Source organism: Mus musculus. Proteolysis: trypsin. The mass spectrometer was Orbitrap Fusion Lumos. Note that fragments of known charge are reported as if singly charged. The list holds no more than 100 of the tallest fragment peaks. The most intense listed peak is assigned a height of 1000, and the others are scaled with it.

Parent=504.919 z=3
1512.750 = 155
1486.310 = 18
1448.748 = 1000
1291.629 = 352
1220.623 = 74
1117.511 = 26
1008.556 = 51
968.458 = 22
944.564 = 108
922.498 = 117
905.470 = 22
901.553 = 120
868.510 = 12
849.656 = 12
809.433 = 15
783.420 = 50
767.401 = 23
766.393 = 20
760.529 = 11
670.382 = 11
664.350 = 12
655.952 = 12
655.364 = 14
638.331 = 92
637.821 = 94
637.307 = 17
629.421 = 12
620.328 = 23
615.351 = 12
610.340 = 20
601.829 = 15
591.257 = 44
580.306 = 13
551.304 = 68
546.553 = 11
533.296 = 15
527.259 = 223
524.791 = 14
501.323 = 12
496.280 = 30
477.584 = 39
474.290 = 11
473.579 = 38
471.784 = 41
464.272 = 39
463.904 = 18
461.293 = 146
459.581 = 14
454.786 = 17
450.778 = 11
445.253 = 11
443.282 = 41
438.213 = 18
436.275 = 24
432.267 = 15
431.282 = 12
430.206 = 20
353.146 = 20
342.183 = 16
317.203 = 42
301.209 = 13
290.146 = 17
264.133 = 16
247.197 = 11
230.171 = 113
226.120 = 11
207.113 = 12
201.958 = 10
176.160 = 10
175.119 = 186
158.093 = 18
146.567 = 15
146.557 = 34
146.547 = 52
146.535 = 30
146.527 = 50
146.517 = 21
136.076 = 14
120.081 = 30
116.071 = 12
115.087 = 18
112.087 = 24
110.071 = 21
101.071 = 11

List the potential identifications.
  (tmt)-SFSSQRPGM(ox)DR | 95%

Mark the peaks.
Q immonium 101.07
R-NH3 immonium 112.09
F immonium 120.08
y1-NH3 158.09
y1 175.12
cleaved tag 230.17
y2 290.15
b1 317.20
y4-CH4SO 430.21
a2 436.28
y7++ 438.21
b2 464.27
y5-CH4SO 527.26
b3-H2O 533.30
b3 551.30
y5 591.26
a4 610.34
b4-H2O 620.33
b4 638.33
b5 766.39
b6-NH3 905.47
b6 922.50
precursor 1512.75

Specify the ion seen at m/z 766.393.
m/z 766.393 is b5: the first 5 residues (SFSSQ), charge 1+.

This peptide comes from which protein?
Protein PRRC2A (Prrc2a, Q7TSC1), residues 1380 to 1390.

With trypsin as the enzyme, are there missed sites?
None were missed.